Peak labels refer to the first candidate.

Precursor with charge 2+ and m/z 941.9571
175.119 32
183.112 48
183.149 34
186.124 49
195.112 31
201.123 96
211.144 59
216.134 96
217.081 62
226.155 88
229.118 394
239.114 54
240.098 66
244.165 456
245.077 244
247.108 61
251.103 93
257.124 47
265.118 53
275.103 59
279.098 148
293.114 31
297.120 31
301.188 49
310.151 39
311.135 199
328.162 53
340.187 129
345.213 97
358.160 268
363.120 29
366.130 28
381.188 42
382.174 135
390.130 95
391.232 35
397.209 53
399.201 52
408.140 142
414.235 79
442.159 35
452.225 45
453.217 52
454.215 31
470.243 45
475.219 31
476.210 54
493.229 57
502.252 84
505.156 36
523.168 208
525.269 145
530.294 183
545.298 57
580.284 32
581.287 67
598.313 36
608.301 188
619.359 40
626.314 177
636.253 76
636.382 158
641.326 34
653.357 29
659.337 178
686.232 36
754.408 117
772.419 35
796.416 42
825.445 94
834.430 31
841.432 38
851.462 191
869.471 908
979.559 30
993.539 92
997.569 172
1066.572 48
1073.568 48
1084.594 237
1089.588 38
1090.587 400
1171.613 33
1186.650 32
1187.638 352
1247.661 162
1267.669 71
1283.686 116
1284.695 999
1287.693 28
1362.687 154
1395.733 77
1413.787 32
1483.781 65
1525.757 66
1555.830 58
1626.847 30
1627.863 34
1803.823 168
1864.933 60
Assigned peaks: 869.471 y8 | 244.165 y2 | 229.118 b2 | 358.160 b3 | 1084.594 y10 | 523.168 internal DEYD | 851.462 y8-H2O | 530.294 y5 | 659.337 y6 | 626.314 internal PLEGQT | 997.569 y9 | 1247.661 y11 | 1362.687 y12 | 525.269 internal PLEGQ | 408.140 internal DEY | 340.187 internal PLE | 754.408 y7-H2O | 345.213 y3 | 201.123 a2 | 390.130 internal DEY-H2O | 226.155 y2-H2O | 636.253 b5 | 1525.757 y13 | 397.209 internal PLEG | 442.159 internal YDY | 772.419 y7 | 641.326 y6-H2O | 979.559 y9-H2O | 366.130 internal DYS
Candidate sequences:
1. IDEYDYSKPLEGQTPK, probability 0.99
Calculated monoisotopic mass: 1881.8996 Da
Bonds covered: 12 of 15
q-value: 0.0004
Order not fixed by the main ion series: I1-D2, G12-Q13, P15-K16

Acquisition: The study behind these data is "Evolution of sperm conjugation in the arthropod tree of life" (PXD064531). Spermatostyles microdissected from seminal vesicles, sperm removed, solubilised in Laemmli buffer, separated by SDS-PAGE into 4 slices, in-gel trypsin digestion; nanoLC C18 90 min gradient on Orbitrap Fusion Lumos, data-dependent top-20 CID MS/MS. Sample conditions: organism: Cuerna striata; material: spermatostyles (pooled from several males); extract: SDS-PAGE gel slice, in-gel tryptic digest; fraction: gel slice 2. Proteolysis was carried out with trypsin. Which instrument? Orbitrap Fusion Lumos.